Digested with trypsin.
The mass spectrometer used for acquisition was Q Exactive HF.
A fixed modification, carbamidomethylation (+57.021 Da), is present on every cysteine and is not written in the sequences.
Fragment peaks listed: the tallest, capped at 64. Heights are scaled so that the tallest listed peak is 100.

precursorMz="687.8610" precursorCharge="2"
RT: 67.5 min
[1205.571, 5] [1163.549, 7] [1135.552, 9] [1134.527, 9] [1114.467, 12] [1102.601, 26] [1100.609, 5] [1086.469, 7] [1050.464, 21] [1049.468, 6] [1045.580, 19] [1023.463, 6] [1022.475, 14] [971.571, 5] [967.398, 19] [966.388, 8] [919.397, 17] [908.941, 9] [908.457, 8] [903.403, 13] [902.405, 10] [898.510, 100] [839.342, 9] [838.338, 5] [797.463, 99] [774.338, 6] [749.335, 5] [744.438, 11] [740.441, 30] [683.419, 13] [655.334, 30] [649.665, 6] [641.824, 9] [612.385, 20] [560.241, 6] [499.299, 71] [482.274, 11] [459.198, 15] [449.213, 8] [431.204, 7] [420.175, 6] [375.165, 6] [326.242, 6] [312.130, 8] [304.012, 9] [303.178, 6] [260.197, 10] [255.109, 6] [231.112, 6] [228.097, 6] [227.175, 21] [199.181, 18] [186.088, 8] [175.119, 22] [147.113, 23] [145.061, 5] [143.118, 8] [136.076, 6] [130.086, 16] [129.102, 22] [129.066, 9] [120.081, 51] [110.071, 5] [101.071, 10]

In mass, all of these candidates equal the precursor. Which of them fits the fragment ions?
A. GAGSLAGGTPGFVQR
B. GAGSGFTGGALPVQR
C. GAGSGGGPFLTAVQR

GAGSGFTGGALPVQR (B).

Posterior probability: 0.99
Assigned peaks:
101.071	a2
120.081	F immonium
129.066	b2
145.061	internal GS
175.119	y1
186.088	b3
255.109	b4-H2O
303.178	y2
312.130	b5-H2O
459.198	b6-H2O
482.274	y4-NH3
499.299	y4
560.241	b7-H2O
612.385	y5
683.419	y6
740.441	y7
797.463	y8
898.510	y9
1045.580	y10
1102.601	y11